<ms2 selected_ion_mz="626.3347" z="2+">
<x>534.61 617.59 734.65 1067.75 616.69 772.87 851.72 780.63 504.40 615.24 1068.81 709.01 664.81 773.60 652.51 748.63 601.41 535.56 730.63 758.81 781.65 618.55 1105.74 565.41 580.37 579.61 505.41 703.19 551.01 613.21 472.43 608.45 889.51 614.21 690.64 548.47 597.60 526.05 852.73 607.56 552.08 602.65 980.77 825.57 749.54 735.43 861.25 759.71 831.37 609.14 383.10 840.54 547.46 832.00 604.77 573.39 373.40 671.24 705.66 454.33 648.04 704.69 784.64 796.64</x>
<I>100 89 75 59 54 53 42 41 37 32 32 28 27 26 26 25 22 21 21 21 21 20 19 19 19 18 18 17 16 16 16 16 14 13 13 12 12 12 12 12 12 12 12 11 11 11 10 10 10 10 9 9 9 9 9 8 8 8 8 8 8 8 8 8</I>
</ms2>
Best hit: AISEAFEPLFK
Match probability: 99%
PTMs: none | Chemical formula: C60H90N12O17 | Precursor error: +0.1 ppm | Intensity explained: 40% | Bonds covered: 6 of 10 | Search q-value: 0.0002 | Measured neutral mass: 1250.655 Da
Fragment ions:
a4 373.40
b5-H2O 454.33
b5 472.43
y4 504.40
y9 2+ 534.61
b6-H2O 601.41
parent-H2O 2+ 617.59
b7 748.63
b7 isotope 749.54
y6 780.63
y6 isotope 781.65
y7 851.72
y7 isotope 852.73
y8 980.77
y9 1067.75
y9 isotope 1068.81
b10 1105.74

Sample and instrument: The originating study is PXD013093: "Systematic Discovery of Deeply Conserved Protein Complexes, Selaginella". This sample is of Selaginella moellendorffii origin. Sample conditions: run type: fraction series; material: green tissue; extract: native protein extract, size exclusion chromatography; fraction: SEC fraction 03. Protease: trypsin. Recorded on Orbitrap Fusion Lumos. The fragment scans are low resolution (about ±0.5 m/z).